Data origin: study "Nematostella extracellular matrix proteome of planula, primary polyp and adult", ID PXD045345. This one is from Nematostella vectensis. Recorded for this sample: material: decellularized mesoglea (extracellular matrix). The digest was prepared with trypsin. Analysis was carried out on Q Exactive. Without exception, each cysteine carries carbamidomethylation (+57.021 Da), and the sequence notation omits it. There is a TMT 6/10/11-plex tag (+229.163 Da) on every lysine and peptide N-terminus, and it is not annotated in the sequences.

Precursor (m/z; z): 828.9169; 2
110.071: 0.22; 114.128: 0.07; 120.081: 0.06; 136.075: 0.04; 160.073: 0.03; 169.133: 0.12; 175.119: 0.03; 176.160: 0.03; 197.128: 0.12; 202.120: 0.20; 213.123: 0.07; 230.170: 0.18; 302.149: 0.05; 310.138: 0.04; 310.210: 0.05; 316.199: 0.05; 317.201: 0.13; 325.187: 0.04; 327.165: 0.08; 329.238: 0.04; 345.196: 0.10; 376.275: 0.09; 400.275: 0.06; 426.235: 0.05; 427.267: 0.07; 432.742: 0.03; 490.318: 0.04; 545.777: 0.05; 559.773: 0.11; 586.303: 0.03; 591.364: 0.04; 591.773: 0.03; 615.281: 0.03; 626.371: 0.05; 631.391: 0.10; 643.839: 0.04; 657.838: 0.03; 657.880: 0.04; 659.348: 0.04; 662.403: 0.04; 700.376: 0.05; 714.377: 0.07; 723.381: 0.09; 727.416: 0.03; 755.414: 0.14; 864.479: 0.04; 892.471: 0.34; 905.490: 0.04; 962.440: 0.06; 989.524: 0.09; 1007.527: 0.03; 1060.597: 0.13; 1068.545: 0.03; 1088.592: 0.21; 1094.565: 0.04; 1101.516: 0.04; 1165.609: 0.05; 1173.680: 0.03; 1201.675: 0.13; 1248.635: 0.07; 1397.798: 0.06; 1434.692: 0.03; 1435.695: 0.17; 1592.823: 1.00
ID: DM(ox)ASFNDRPVIF (confidence 0.80)
Fragment matches: 631.39: y5 | 1007.53: y8 | 1094.57: y9 | 1165.61: y10 | 345.20: b1 | 591.77: b8^2 | 989.52: y8-18 | 1248.64: y11-64 | 586.30: b4-64 | 962.44: b7-64 | 317.20: a1 | 120.08: immonium F | 230.17: whole tag